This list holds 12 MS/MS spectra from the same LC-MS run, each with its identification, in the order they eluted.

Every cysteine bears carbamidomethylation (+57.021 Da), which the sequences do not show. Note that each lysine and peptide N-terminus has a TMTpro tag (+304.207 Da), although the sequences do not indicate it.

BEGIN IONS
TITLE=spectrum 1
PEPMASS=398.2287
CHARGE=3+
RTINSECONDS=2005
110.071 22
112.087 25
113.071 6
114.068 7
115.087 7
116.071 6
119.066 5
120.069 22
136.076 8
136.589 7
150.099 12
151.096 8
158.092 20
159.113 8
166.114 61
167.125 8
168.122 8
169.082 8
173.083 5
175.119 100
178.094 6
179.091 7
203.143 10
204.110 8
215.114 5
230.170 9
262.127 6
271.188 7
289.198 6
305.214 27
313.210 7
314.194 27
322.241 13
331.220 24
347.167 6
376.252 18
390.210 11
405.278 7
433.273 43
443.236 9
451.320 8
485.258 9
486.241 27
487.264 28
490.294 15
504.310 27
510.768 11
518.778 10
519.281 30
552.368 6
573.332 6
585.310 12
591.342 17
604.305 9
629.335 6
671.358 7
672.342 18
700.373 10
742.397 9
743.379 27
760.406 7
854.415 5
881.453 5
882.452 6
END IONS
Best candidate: QASVGDRR (confidence 0.99)
Modified residues: only the fixed ones; Calculated mass: 1191.6645 Da; Precursor mass error: -0.2 ppm; Explained intensity: 55%; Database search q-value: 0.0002; Order not fixed by the main ion series: V4-D6
Assignments:
m/z 175.119: y1 +R
m/z 331.220: y2 +R
m/z 166.114: y2^2+
m/z 760.406: y7
m/z 433.273: b1 +Q
m/z 504.310: b2 +A
m/z 591.342: b3 +S
m/z 158.092: y1-NH3
m/z 313.210: y2-H2O
m/z 314.194: y2-NH3
m/z 215.114: y3-NH3^2+
m/z 485.258: y4-H2O
m/z 486.241: y4-NH3
m/z 585.310: y5-NH3
m/z 671.358: y6-H2O
m/z 672.342: y6-NH3
m/z 742.397: y7-H2O
m/z 743.379: y7-NH3
m/z 573.332: b3-H2O
m/z 405.278: a1
m/z 112.087: R-NH3 immonium
m/z 305.214: whole tag

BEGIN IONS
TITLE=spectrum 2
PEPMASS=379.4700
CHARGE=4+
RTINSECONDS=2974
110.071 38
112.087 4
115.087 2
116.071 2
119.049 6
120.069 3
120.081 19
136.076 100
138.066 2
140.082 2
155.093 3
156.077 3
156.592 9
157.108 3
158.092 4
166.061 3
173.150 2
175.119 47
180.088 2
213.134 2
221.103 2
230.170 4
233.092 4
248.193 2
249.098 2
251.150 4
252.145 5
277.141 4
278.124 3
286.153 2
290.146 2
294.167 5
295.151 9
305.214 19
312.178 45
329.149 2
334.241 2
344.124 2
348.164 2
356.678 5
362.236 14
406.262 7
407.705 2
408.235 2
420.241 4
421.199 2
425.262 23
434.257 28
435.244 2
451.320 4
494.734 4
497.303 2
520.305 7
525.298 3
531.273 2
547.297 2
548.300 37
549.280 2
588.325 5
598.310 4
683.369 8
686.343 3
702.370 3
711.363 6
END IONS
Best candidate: DEHQLHK (confidence 0.90)
Modified residues: only the fixed ones; Calculated mass: 1513.8498 Da; Precursor mass error: +0.7 ppm; Explained intensity: 13%; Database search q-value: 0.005; Order not fixed by the main ion series: L5-H6
Assignments:
m/z 451.320: y1 +K
m/z 420.241: b1 +D
m/z 549.280: b2 +E
m/z 686.343: b3 +H
m/z 407.705: b4^2+ +Q
m/z 531.273: b2-H2O
m/z 110.071: H immonium
m/z 305.214: whole tag

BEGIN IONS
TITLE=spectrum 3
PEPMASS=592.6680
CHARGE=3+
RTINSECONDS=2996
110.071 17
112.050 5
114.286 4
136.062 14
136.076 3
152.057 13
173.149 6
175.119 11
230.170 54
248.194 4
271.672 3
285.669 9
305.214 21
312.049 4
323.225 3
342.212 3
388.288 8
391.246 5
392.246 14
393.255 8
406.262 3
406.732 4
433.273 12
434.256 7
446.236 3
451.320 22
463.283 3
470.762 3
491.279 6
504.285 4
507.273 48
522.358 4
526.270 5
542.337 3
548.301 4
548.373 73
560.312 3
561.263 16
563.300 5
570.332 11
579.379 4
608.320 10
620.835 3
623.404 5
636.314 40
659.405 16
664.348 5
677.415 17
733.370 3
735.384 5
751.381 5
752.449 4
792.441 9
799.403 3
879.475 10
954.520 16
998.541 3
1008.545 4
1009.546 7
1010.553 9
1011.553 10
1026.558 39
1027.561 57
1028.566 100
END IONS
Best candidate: QHLEQEQQK (confidence 0.90)
Modified residues: only the fixed ones; Calculated mass: 1774.9823 Da; Precursor mass error: -0.1 ppm; Explained intensity: 13%; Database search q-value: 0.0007; Order not fixed by the main ion series: E6-Q7
Assignments:
m/z 451.320: y1 +K
m/z 579.379: y2 +Q
m/z 433.273: b1 +Q
m/z 570.332: b2 +H
m/z 285.669: b2^2+
m/z 342.212: b3^2+ +L
m/z 406.732: b4^2+ +E
m/z 470.762: b5^2+ +Q
m/z 542.337: a2
m/z 110.071: H immonium
m/z 305.214: whole tag

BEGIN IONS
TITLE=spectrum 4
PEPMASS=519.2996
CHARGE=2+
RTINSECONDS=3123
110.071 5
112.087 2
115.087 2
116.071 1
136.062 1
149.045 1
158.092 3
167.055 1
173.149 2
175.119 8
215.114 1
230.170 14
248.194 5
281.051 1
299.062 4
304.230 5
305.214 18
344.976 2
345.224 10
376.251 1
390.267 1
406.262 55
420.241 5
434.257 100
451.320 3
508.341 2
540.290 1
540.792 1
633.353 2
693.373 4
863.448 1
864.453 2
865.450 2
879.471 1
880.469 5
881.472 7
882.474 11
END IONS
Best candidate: ATTDLGR (confidence 0.85)
Modified residues: only the fixed ones; Calculated mass: 1036.5838 Da; Precursor mass error: +0.9 ppm; Explained intensity: 16%; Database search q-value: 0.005; Order not fixed by the main ion series: T2-D4, L5-G6
Assignments:
m/z 175.119: y1 +R
m/z 345.224: y3 +LG
m/z 376.251: b1 +A
m/z 693.373: b4 +TTD
m/z 158.092: y1-NH3
m/z 215.114: y2-NH3
m/z 112.087: R-NH3 immonium
m/z 305.214: whole tag

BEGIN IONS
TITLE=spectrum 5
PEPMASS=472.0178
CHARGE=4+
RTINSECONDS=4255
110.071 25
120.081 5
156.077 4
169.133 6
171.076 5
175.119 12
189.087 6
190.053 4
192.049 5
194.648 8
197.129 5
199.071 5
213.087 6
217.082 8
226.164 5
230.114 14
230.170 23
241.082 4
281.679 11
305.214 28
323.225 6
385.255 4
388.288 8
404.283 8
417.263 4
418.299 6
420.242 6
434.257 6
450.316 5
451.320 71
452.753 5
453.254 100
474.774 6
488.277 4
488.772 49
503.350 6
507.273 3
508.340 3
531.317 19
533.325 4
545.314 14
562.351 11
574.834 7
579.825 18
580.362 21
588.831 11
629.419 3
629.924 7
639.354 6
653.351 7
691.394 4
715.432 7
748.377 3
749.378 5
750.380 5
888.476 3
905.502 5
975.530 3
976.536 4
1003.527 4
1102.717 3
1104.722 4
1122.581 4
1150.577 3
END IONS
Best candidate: IDRTDAISEEK (confidence 0.99)
Modified residues: only the fixed ones; Calculated mass: 1884.0450 Da; Precursor mass error: -1.5 ppm; Explained intensity: 58%; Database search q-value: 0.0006; Order not fixed by the main ion series: R3-D5
Assignments:
m/z 451.320: y1 +K
m/z 226.164: y1^2+
m/z 580.362: y2 +E
m/z 418.299: b1 +I
m/z 533.325: b2 +D
m/z 905.502: b5 +RTD
m/z 453.254: b5^2+
m/z 976.536: b6 +A
m/z 488.772: b6^2+
m/z 545.314: b7^2+ +I
m/z 588.831: b8^2+ +S
m/z 653.351: b9^2+ +E
m/z 562.351: y2-H2O
m/z 281.679: y2-H2O^2+
m/z 691.394: y3-H2O
m/z 888.476: b5-NH3
m/z 579.825: b8-H2O^2+
m/z 189.087: int. TD-CO
m/z 199.071: int. TD-H2O
m/z 217.082: int. TD
m/z 305.214: whole tag

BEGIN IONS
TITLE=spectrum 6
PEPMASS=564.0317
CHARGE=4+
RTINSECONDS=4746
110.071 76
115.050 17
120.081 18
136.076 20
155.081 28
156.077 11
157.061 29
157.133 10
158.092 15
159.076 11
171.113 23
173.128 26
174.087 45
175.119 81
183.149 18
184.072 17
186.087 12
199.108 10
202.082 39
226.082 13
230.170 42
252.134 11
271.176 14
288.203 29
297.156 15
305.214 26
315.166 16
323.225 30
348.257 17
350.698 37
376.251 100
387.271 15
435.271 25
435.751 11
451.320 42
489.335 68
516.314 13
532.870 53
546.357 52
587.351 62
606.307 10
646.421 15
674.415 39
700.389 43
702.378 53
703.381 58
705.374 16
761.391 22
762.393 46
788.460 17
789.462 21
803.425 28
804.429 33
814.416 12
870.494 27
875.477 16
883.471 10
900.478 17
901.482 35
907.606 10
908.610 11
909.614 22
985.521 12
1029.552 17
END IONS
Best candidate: NSIASSSDSDDGLHQFLR (confidence 0.90)
Modified residues: only the fixed ones; Calculated mass: 2252.0994 Da; Precursor mass error: -0.8 ppm; Explained intensity: 23%; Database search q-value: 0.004; Order not fixed by the main ion series: N1-D10, G12-L13, H14-Q15
Assignments:
m/z 175.119: y1 +R
m/z 288.203: y2 +L
m/z 435.271: y3 +F
m/z 700.389: y5 +HQ
m/z 350.698: y5^2+
m/z 870.494: y7 +GL
m/z 435.751: y7^2+
m/z 985.521: y8 +D
m/z 158.092: y1-NH3
m/z 271.176: y2-NH3
m/z 110.071: H immonium
m/z 120.081: F immonium
m/z 305.214: whole tag

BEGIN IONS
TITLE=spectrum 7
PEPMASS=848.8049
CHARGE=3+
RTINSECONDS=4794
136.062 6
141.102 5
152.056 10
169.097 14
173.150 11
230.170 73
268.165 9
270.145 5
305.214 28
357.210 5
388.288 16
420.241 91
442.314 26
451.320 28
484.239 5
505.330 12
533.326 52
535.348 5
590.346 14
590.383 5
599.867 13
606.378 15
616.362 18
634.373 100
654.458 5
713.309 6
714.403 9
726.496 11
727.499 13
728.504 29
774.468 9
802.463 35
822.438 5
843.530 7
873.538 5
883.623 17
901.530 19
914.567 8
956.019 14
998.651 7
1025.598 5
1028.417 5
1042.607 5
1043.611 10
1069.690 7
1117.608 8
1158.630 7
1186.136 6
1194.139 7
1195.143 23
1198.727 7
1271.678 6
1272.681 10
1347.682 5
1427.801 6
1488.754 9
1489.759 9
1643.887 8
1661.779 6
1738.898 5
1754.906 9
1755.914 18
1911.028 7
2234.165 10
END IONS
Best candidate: DLTPAVTDNDEADKK (confidence 0.99)
Modified residues: only the fixed ones; Calculated mass: 2543.3900 Da; Precursor mass error: +1.1 ppm; Explained intensity: 62%; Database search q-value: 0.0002; Order not fixed by the main ion series: P4-A5, T7-D8, N9-D10
Assignments:
m/z 451.320: y1 +K
m/z 883.623: y2 +K
m/z 442.314: y2^2+
m/z 998.651: y3 +D
m/z 1069.690: y4 +A
m/z 535.348: y4^2+
m/z 1198.727: y5 +E
m/z 599.867: y5^2+
m/z 1427.801: y7 +ND
m/z 714.403: y7^2+
m/z 1643.887: y9 +TD
m/z 822.438: y9^2+
m/z 1911.028: y12 +PAV
m/z 956.019: y12^2+
m/z 420.241: b1 +D
m/z 533.326: b2 +L
m/z 634.373: b3 +T
m/z 802.463: b5 +PA
m/z 901.530: b6 +V
m/z 1117.608: b8 +TD
m/z 1661.779: b13
m/z 616.362: b3-H2O
m/z 505.330: a2
m/z 606.378: a3
m/z 774.468: a5
m/z 873.538: a6
m/z 141.102: int. PA-CO
m/z 169.097: int. PA
m/z 268.165: int. PAV
m/z 270.145: int. TPA
m/z 484.239: int. PAVTD
m/z 305.214: whole tag

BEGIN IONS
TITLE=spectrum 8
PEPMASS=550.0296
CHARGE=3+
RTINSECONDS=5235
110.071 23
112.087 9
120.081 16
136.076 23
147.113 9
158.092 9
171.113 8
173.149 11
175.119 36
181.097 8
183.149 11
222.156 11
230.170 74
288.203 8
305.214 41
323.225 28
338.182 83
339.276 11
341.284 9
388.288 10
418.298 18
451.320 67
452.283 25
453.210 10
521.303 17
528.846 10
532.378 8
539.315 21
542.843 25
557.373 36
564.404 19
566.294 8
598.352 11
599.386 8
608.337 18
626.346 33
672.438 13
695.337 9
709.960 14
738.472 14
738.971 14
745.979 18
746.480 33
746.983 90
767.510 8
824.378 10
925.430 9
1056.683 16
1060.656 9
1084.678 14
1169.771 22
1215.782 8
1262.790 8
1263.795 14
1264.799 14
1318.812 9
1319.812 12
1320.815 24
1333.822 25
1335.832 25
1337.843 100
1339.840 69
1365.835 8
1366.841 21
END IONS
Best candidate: LRPITAQLK (confidence 0.90)
Modified residues: only the fixed ones; Calculated mass: 1647.0693 Da; Precursor mass error: -1.4 ppm; Explained intensity: 22%; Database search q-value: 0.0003; Order not fixed by the main ion series: R2-Q7
Assignments:
m/z 451.320: y1 +K
m/z 564.404: y2 +L
m/z 418.298: b1 +L
m/z 1084.678: b7
m/z 542.843: b7^2+
m/z 599.386: b8^2+ +L
m/z 746.480: y4-NH3
m/z 1056.683: y7-H2O
m/z 528.846: y7-H2O^2+
m/z 557.373: b2-NH3
m/z 767.510: b4-NH3
m/z 112.087: R-NH3 immonium
m/z 305.214: whole tag
Likely also present: FSSPTEELDYR, charge 3, m/z 549.94; its peaks: y1 175.119, y2 338.182, y3 453.210, b2 539.315, y4 566.294, b3 626.346, y5 695.337, y6 824.378, y7 925.430

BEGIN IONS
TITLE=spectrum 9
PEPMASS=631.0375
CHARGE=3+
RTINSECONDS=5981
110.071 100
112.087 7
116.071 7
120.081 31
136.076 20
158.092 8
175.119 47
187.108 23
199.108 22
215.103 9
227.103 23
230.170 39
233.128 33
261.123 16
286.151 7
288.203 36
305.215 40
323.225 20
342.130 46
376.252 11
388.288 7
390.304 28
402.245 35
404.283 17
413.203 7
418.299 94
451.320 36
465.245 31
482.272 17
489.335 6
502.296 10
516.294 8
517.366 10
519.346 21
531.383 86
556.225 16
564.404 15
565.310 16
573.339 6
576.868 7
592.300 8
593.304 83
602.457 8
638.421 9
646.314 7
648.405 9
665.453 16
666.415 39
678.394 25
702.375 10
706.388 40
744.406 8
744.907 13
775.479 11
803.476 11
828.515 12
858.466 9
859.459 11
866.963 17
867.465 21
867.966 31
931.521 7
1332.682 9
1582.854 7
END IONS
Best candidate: ITFHPYYTIK (confidence 0.99)
Modified residues: only the fixed ones; Calculated mass: 1890.0901 Da; Precursor mass error: +0.3 ppm; Explained intensity: 37%; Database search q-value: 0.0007; Order not fixed by the main ion series: P5-Y6
Assignments:
m/z 451.320: y1 +K
m/z 564.404: y2 +I
m/z 665.453: y3 +T
m/z 828.515: y4 +Y
m/z 418.299: b1 +I
m/z 519.346: b2 +T
m/z 666.415: b3 +F
m/z 803.476: b4 +H
m/z 402.245: b4^2+
m/z 648.405: b3-H2O
m/z 390.304: a1
m/z 638.421: a3
m/z 775.479: a4
m/z 110.071: H immonium
m/z 120.081: F immonium
m/z 136.076: Y immonium
m/z 305.215: whole tag

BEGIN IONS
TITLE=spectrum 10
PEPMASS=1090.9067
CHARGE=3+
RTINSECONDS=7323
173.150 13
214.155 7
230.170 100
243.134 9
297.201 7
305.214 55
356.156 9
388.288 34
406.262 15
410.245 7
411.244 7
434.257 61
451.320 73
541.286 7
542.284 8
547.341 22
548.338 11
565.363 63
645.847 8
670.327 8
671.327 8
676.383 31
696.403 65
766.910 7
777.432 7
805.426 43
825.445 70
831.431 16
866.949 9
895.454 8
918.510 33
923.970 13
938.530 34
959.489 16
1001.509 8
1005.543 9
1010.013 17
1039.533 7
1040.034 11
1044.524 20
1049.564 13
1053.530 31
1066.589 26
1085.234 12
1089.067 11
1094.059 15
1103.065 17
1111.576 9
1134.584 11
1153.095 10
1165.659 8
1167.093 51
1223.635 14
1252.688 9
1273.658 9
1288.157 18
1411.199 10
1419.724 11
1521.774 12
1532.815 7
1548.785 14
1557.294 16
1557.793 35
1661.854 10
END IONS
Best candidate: ELEEISERLEEAGGATSVQIEMNK (confidence 0.99)
Modified residues: only the fixed ones; Calculated mass: 3269.6946 Da; Precursor mass error: +1.1 ppm; Explained intensity: 73%; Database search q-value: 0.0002; Order not fixed by the main ion series: L9-E10
Assignments:
m/z 451.320: y1 +K
m/z 565.363: y2 +N
m/z 696.403: y3 +M
m/z 825.445: y4 +E
m/z 938.530: y5 +I
m/z 1066.589: y6 +Q
m/z 1165.659: y7 +V
m/z 1252.688: y8 +S
m/z 434.257: b1 +E
m/z 547.341: b2 +L
m/z 676.383: b3 +E
m/z 805.426: b4 +E
m/z 918.510: b5 +I
m/z 1005.543: b6 +S
m/z 1134.584: b7 +E
m/z 645.847: b8^2+ +R
m/z 1532.815: b10 +LE
m/z 766.910: b10^2+
m/z 1661.854: b11 +E
m/z 831.431: b11^2+
m/z 866.949: b12^2+ +A
m/z 895.454: b13^2+ +G
m/z 923.970: b14^2+ +G
m/z 959.489: b15^2+ +A
m/z 1010.013: b16^2+ +T
m/z 1053.530: b17^2+ +S
m/z 1103.065: b18^2+ +V
m/z 1167.093: b19^2+ +Q
m/z 1223.635: b20^2+ +I
m/z 1288.157: b21^2+ +E
m/z 548.338: y2-NH3
m/z 1049.564: y6-NH3
m/z 1273.658: b8-NH3
m/z 1001.509: b16-NH3^2+
m/z 1044.524: b17-H2O^2+
m/z 1094.059: b18-H2O^2+
m/z 406.262: a1
m/z 777.432: a4
m/z 1085.234: p-NH3^3+
m/z 243.134: int. LE
m/z 305.214: whole tag

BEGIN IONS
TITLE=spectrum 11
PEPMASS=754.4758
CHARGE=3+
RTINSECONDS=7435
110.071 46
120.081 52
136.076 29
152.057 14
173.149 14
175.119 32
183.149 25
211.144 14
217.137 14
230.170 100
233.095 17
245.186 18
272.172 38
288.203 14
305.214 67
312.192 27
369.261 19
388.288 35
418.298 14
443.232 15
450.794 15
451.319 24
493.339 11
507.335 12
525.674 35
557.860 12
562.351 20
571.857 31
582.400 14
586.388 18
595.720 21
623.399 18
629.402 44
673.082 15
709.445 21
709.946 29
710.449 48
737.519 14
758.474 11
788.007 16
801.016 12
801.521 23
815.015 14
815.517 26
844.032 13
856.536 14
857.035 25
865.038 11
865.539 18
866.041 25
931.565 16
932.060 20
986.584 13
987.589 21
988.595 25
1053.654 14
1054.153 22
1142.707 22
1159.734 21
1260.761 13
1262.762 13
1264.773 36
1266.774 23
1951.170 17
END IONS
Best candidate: KYLEKPITMLL (confidence 0.90)
Modified residues: only the fixed ones; Calculated mass: 2260.4050 Da; Precursor mass error: +0.2 ppm; Explained intensity: 16%; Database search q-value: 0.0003; Order not fixed by the main ion series: P6-M9
Assignments:
m/z 245.186: y2 +LL
m/z 737.519: b1 +K
m/z 369.261: b1^2+
m/z 450.794: b2^2+ +Y
m/z 507.335: b3^2+ +L
m/z 1142.707: b4 +E
m/z 571.857: b4^2+
m/z 788.007: b5^2+ +K
m/z 136.076: Y immonium
m/z 305.214: whole tag

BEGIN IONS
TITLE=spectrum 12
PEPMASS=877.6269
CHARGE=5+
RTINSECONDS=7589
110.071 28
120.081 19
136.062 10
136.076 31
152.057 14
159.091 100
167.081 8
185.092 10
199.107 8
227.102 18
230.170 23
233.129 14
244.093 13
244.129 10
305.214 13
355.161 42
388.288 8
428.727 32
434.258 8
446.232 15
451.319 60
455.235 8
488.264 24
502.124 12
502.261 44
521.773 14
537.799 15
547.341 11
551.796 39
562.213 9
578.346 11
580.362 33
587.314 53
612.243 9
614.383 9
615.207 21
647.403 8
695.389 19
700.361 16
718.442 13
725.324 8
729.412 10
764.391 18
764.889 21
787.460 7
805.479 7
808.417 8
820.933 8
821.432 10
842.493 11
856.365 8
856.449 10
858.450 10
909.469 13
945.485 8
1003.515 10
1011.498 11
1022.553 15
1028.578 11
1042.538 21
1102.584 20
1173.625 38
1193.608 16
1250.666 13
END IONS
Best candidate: ELHGDFVAPEQLWPYGEDVPFHDDLMPSYDEK (confidence 0.90)
Modified residues: only the fixed ones; Calculated mass: 4383.0967 Da; Precursor mass error: +0.3 ppm; Explained intensity: 69%; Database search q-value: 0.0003; Order not fixed by the main ion series: H3-D5, P9-E10, W13-M26
Assignments:
m/z 451.319: y1 +K
m/z 580.362: y2 +E
m/z 695.389: y3 +D
m/z 858.450: y4 +Y
m/z 945.485: y5 +S
m/z 1042.538: y6 +P
m/z 521.773: y6^2+
m/z 434.258: b1 +E
m/z 547.341: b2 +L
m/z 856.449: b5 +HGD
m/z 428.727: b5^2+
m/z 1003.515: b6 +F
m/z 502.261: b6^2+
m/z 1102.584: b7 +V
m/z 551.796: b7^2+
m/z 1173.625: b8 +A
m/z 587.314: b8^2+
m/z 700.361: b10^2+ +PE
m/z 764.391: b11^2+ +Q
m/z 820.933: b12^2+ +L
m/z 167.081: int. PS-H2O
m/z 185.092: int. PS
m/z 199.107: int. PE-CO
m/z 227.102: int. PE
m/z 355.161: int. PEQ
m/z 562.213: int. PYGED
m/z 612.243: int. PFHDD
m/z 725.324: int. PFHDDL
m/z 110.071: H immonium
m/z 120.081: F immonium
m/z 136.076: Y immonium
m/z 159.091: W immonium
m/z 305.214: whole tag
m/z 764.889: b11^2+ isotope
m/z 821.432: b12^2+ isotope

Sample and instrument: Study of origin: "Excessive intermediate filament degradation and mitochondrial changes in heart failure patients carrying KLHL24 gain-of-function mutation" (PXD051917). Origin (species): Homo sapiens. The proteins underwent trypsin digestion. Precursors were fragmented using HCD; instrument: Orbitrap Exploris 480.